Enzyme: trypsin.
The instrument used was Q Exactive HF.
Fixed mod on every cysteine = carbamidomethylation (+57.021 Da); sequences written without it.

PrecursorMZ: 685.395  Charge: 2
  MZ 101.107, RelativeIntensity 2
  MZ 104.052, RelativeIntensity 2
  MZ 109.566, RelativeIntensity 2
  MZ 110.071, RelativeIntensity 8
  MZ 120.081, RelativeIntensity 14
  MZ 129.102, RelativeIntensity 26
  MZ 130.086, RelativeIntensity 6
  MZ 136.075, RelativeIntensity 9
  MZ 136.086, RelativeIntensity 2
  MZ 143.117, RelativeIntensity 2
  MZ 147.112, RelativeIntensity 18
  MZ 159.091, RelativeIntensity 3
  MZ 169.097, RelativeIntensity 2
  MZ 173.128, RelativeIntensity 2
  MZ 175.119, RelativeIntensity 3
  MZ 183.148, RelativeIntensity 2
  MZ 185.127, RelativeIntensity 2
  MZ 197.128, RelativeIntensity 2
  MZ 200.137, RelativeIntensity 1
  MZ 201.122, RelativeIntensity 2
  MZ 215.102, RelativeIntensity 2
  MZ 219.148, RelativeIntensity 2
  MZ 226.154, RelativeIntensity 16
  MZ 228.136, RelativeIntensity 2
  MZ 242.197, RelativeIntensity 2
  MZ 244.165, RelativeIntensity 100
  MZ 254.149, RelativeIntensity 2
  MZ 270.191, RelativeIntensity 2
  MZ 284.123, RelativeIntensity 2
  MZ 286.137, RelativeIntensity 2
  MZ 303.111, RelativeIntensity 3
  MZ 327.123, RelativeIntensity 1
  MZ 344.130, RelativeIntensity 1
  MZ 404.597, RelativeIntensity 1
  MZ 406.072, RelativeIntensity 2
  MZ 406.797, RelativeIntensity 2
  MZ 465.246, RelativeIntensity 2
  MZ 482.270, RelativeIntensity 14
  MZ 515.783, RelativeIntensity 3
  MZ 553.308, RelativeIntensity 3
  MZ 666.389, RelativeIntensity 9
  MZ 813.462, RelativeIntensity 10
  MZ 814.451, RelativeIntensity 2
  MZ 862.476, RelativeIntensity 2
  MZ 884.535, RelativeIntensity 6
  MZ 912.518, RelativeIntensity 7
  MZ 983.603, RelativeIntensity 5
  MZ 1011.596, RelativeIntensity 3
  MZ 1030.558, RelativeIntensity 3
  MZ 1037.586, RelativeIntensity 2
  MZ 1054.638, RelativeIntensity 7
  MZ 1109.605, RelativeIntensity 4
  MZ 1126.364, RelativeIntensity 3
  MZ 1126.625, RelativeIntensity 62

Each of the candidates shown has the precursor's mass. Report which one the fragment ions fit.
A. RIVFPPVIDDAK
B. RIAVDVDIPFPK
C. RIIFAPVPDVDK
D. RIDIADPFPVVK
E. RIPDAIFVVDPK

Answer: E, RIPDAIFVVDPK. Matched fragment ions of the b and y series: 2 for A, 4 for B, 2 for C, 2 for D and 10 for E.

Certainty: secure, 99%
Explained peaks: y2 at 244.17 | b10 at 1126.63 | y1-H2O at 129.10 | y1 at 147.11 | y2-H2O at 226.15 | b4 at 482.27 | F immonium at 120.08 | b7 at 813.46 | b6 at 666.39 | b8 at 912.52 | y1-NH3 at 130.09 | a8 at 884.54 | a9 at 983.60 | b10-NH3 at 1109.61 | b9 at 1011.60 | b5 at 553.31 | internal PDA at 284.12 | internal VD at 215.10 | internal AI at 185.13 | b4-NH3 at 465.25 | a2 at 242.20 | K immonium at 101.11 | b2 at 270.19